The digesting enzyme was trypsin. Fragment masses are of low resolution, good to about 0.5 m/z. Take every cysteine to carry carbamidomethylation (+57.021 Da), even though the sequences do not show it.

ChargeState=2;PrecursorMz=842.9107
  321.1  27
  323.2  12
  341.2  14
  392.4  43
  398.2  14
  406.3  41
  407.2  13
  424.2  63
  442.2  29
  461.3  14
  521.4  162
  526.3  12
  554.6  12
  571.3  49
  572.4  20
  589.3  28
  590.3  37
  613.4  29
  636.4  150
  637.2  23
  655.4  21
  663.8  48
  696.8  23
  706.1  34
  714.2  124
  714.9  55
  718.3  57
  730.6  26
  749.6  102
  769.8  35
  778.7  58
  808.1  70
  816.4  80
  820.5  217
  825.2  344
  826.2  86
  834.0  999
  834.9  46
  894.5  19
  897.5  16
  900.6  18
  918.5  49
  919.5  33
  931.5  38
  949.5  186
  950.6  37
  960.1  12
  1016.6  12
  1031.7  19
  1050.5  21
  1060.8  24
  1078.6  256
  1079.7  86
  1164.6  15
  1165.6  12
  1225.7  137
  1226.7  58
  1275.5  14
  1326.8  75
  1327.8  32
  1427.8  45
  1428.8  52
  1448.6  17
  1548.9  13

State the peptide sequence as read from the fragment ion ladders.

Neutral mass 1683.807 Da (precursor m/z 842.9107, 2+).

y series, read from the C-terminus, beginning at water plus a proton (19.018):
y? 392.4: +373.4 = an open gap
y? 521.4: +129.0 = E
y? 636.4: +115.0 = D
y? 749.6: +113.2 = L/I
y? 820.5: +70.9 = A
y? 949.5: +129.0 = E
y? 1078.6: +129.1 = E
y? 1225.7: +147.1 = F
y? 1326.8: +101.1 = T
y? 1427.8: +101.0 = T
Delta mass, final y ion to intact peptide (MH+): 257.0 = a gap that fits A + W, or C(+57.02) + P, or E + K/Q, or R + T (order open)

The steps fix (257.0 Da)TTFEEALDE(373.4 Da), where a mass stands for residues that they leave open. Read L as L or I.

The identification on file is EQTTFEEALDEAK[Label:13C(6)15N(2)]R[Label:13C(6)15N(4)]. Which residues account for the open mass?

EQ weighs 257.101, for the gap of 257.0.
AK[Label:13C(6)15N(2)]R[Label:13C(6)15N(4)] weighs 373.256, for the gap of 373.4.
The whole peptide comes to 1683.807 Da, against 1683.807 measured.

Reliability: 0.99
Peak annotations:
| m/z | ion |
|---|---|
| 341.2 | b3-H2O |
| 392.4 | y3 |
| 442.2 | b4-H2O |
| 521.4 | y4 |
| 589.3 | b5-H2O |
| 590.3 | b5-NH3 |
| 613.4 | y10^2 |
| 636.4 | y5 |
| 637.2 | y5 isotope |
| 663.8 | y11^2 |
| 714.2 | y12^2 |
| 718.3 | b6-H2O |
| 749.6 | y6 |
| 820.5 | y7 |
| 834.0 | precursor-H2O^2 |
| 918.5 | b8-H2O |
| 931.5 | y8-H2O |
| 949.5 | y8 |
| 950.6 | y8 isotope |
| 1078.6 | y9 |
| 1079.7 | y9 isotope |
| 1164.6 | b10 |
| 1165.6 | b10 isotope |
| 1225.7 | y10 |
| 1226.7 | y10 isotope |
| 1275.5 | b11-H2O |
| 1326.8 | y11 |
| 1327.8 | y11 isotope |
| 1427.8 | y12 |